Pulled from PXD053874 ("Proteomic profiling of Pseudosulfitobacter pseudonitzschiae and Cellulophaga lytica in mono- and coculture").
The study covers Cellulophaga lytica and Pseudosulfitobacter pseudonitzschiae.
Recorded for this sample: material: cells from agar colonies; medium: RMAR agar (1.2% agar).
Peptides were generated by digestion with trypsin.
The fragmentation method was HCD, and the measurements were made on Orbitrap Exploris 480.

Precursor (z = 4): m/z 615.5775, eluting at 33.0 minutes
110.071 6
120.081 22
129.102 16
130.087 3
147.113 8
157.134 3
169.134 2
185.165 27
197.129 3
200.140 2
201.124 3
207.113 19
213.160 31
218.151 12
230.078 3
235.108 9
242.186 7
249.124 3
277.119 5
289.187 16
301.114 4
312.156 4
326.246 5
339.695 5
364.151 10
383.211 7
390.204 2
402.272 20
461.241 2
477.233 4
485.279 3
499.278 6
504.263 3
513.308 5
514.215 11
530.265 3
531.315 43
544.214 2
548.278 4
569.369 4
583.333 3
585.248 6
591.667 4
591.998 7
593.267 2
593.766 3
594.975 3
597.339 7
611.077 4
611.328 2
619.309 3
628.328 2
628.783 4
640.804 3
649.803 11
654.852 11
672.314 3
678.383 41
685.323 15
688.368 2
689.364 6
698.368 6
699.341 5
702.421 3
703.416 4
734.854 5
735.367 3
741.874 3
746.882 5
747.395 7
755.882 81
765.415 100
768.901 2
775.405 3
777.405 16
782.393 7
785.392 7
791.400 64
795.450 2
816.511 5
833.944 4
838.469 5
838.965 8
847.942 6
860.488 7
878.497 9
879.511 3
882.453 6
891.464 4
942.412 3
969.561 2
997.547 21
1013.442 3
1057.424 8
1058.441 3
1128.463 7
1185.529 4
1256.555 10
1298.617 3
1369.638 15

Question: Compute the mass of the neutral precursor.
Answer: The calculation (m/z − 1.00728) × 4 returns 2458.281 Da.

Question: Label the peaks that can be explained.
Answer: {"y1": 147.113, "y2": 218.151, "y3": 289.187, "y4": 402.272, "y5": 531.315, "y6": 678.383, "y6++": 339.695, "y7": 765.415, "y7++": 383.211, "y8": 878.497, "b2": 213.160, "b3": 326.246, "b5": 569.369, "b8": 860.488, "b9": 997.547, "b9++": 499.278, "b11++": 597.339, "b12++": 654.852, "b13++": 698.368, "b14++": 755.882, "b15++": 791.400, "b16++": 847.942, "b17++": 891.464, "y1-H2O": 129.102, "y1-NH3": 130.087, "y2-H2O": 200.140, "y2-NH3": 201.124, "y5-H2O": 513.308, "b13-H2O++": 689.364, "b14-H2O++": 746.882, "b15-H2O++": 782.393, "b17-H2O++": 882.453, "a2": 185.165, "precursor-H2O++++": 611.077, "internal-PV-CO": 169.134, "internal-PV": 197.129, "internal-SF-CO": 207.113, "internal-SF": 235.108, "internal-LK": 242.186, "internal-FE-CO": 249.124, "internal-FE": 277.119, "internal-PVD": 312.156, "internal-SFE": 364.151, "internal-FEL": 390.204, "internal-FELA": 461.241, "internal-LSFE": 477.233, "internal-PVDSD": 514.215, "internal-PVDSDA": 585.248, "imm. H": 110.071, "imm. F": 120.081, "precursor-H2O++++ 13C": 611.328}

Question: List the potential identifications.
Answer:
* IVLKDGSFHPVDSDALSFELAAK: 99%